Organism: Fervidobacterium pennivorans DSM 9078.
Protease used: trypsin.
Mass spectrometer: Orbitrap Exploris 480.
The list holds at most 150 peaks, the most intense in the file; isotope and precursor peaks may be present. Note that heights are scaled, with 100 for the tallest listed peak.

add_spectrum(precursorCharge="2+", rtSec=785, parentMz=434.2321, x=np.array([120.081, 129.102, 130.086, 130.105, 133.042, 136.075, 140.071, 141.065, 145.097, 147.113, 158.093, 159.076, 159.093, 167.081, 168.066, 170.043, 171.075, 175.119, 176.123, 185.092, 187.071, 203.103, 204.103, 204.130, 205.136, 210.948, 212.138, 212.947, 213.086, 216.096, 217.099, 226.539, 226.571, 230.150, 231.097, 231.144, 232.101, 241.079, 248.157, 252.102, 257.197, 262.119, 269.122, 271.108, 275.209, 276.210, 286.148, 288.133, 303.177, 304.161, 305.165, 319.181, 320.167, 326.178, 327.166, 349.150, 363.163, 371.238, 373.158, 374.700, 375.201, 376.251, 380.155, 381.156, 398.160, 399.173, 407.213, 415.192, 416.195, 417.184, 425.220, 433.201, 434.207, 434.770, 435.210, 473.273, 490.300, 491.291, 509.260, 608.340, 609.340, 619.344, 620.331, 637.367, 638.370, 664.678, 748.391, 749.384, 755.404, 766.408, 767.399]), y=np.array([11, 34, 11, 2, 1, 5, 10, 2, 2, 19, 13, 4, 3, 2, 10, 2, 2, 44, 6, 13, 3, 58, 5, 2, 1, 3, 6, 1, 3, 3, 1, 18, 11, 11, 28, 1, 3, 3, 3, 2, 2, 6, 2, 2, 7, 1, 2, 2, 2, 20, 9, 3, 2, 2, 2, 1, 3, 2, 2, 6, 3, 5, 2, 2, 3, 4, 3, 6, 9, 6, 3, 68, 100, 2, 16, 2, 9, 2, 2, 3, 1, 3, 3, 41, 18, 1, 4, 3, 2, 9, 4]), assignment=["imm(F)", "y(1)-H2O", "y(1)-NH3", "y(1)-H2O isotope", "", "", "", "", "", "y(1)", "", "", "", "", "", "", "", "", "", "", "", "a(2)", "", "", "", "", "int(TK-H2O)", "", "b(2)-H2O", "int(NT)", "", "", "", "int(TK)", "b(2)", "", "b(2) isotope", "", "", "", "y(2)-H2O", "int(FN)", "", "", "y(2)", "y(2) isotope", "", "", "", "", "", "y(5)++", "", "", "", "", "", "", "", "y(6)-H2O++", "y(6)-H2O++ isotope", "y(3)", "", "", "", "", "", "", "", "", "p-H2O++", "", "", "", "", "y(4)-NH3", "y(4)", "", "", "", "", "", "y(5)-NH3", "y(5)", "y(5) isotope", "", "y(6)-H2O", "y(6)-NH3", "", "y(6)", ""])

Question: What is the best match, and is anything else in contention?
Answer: TEFNTKK
Confidence: firm, 99%

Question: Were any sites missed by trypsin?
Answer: Yes, 1: after K6.

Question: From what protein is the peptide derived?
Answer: Flagellin (Ferpe_1852, H9UEF9), residues 128 to 134 (shared; other genes: 1).

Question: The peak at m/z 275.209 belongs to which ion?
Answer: The signal at m/z 275.209 corresponds to y(2), namely the last 2 residues (KK), charge 1+.

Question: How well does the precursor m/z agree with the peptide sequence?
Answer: Taking 434.2322 as the calculated m/z, the error equals -0.2 ppm.